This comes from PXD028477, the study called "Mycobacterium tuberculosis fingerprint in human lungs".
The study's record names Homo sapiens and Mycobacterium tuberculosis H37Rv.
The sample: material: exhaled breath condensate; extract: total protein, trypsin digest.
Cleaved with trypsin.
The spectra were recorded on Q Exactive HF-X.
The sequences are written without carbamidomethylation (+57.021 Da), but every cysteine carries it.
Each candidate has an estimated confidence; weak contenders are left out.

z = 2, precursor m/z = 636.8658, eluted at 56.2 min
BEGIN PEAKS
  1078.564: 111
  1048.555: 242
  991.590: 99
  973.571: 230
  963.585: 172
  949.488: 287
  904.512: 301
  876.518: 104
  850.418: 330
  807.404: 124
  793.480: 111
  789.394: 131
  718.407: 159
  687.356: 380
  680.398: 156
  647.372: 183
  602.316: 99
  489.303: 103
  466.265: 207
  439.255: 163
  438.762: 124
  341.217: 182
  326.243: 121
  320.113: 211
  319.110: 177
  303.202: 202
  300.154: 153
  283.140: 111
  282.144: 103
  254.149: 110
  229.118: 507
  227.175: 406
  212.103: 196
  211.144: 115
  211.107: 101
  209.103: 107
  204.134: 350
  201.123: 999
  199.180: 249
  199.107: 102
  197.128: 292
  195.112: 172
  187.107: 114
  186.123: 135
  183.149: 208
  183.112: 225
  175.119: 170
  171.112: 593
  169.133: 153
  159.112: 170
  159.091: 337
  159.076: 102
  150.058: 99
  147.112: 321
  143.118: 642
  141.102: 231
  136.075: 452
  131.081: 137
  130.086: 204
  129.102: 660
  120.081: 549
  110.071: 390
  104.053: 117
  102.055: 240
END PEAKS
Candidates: {"DIAPT[-18.0106]LTLYVGK": "90%"}
Modified residues: dehydration on T5
Chemical formula: C60H97N13O17
Monoisotopic mass: 1271.7125 Da
Error: +3.5 ppm
Bonds covered: 9 of 11
Neutral mass: 1271.717 Da
Order taken from the database: D1-I2, T7-L8
Peaks accounted for:
147.112 → y1
204.134 → y2
303.202 → y3
466.265 → y4
680.398 → y6
793.480 → y7
876.518 → y8
438.762 → y8++
973.571 → y9
229.118 → b2
300.154 → b3
129.102 → y1-H2O
130.086 → y1-NH3
186.123 → y2-H2O
187.107 → y2-NH3
211.107 → b2-H2O
282.144 → b3-H2O
201.123 → a2
136.075 → imm(Y)